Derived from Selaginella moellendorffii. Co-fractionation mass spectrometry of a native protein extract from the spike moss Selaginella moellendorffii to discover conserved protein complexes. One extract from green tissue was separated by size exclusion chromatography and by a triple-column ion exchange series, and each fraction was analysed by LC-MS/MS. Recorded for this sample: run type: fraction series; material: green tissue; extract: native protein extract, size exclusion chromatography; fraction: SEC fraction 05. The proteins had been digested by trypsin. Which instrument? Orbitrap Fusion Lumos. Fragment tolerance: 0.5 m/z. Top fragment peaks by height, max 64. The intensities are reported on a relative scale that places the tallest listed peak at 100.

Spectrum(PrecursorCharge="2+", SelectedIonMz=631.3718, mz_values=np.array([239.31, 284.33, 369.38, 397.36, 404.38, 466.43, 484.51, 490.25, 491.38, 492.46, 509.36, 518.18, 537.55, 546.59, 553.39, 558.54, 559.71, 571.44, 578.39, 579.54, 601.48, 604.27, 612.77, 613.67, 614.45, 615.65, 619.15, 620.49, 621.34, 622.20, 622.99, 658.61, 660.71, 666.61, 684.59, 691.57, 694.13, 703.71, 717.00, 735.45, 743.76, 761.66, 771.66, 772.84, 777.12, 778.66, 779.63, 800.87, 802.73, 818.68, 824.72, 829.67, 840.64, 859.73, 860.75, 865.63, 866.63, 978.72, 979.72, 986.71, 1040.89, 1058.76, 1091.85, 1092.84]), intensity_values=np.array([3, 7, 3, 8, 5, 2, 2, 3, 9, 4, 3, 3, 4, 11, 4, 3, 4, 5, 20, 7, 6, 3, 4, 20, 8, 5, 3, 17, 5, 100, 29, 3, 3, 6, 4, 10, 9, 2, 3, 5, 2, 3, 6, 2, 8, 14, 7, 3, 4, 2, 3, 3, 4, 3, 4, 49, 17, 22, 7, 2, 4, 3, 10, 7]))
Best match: VAILSSLSSSLGK (confident)
PTMs: none
Calculated mass: 1260.7289 Da
Precursor error: +0.1 ppm
Explained intensity: 65%
Observed mass: 1260.729 Da
Peak labels: 404.38 -> y4, 491.38 -> y5, 578.39 -> y6, 691.57 -> y7, 778.66 -> y8, 865.63 -> y9, 978.72 -> y10, 1091.85 -> y11, 546.59 -> y11^2+, 284.33 -> b3, 397.36 -> b4, 484.51 -> b5, 571.44 -> b6, 684.59 -> b7, 771.66 -> b8, 1058.76 -> b11, 466.43 -> b5-H2O, 553.39 -> b6-H2O, 666.61 -> b7-H2O, 840.64 -> b9-H2O, 369.38 -> a4, 622.20 -> precursor-H2O^2+, 492.46 -> y5 M+1, 579.54 -> y6 M+1, 772.84 -> b8 M+1, 779.63 -> y8 M+1, 866.63 -> y9 M+1, 979.72 -> y10 M+1, 1092.84 -> y11 M+1